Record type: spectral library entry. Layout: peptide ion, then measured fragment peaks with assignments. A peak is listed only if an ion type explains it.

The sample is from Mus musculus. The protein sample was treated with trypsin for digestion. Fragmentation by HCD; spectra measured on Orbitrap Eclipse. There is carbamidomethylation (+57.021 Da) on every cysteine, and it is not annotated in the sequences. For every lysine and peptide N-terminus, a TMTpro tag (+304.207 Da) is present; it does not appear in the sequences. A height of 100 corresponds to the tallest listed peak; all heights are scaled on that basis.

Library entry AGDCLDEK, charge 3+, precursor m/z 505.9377
173.056	3	internal-GD
217.082	8	internal-DE-CO
226.164	3	y1 2+
229.119	5	internal-LD
245.077	5	internal-DE
281.680	6	y2-H2O 2+
305.215	15	intact tag
348.257	3	a1
376.252	30	b1
389.149	3	internal-DCL
433.274	33	b2
451.320	73	y1
548.300	92	b3
562.353	16	y2-H2O
580.363	47	y2
677.380	14	y3-H2O
680.337	38	a4
695.390	67	y3
708.331	100	b4
793.421	5	a5
808.475	5	y4
821.416	5	b5
936.443	8	b6
P(correct): 99%

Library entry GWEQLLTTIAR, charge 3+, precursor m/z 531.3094
158.092	14	y1-NH3
159.092	20	imm W
175.119	69	y1
229.130	13	y2-NH3
246.156	15	y2
305.215	51	intact tag
362.236	57	b1
460.288	35	y4
520.320	31	a2
548.314	62	b2
561.336	100	y5
649.363	22	a3
674.420	83	y6
677.358	73	b3
777.423	13	a4
787.503	33	y7
805.417	87	b4
918.499	15	b5
P(correct): 99%

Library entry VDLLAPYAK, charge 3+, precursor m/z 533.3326
136.076	7	imm Y
141.102	2	internal-AP-CO
169.097	2	internal-AP
233.129	42	internal-PY-CO
235.108	2	internal-YA
261.124	17	internal-PY
305.215	6	intact tag
332.161	6	internal-APY
343.214	2	y3 2+
376.289	4	a1
391.741	25	y4 2+
404.283	11	b1
451.320	40	y1
519.310	60	b2
522.357	80	y2
604.399	7	a3
632.394	100	b3
685.421	51	y3
717.483	10	a4
745.478	67	b4
782.474	41	y4
788.521	3	a5
816.516	50	b5
853.511	3	y5
P(correct): 99%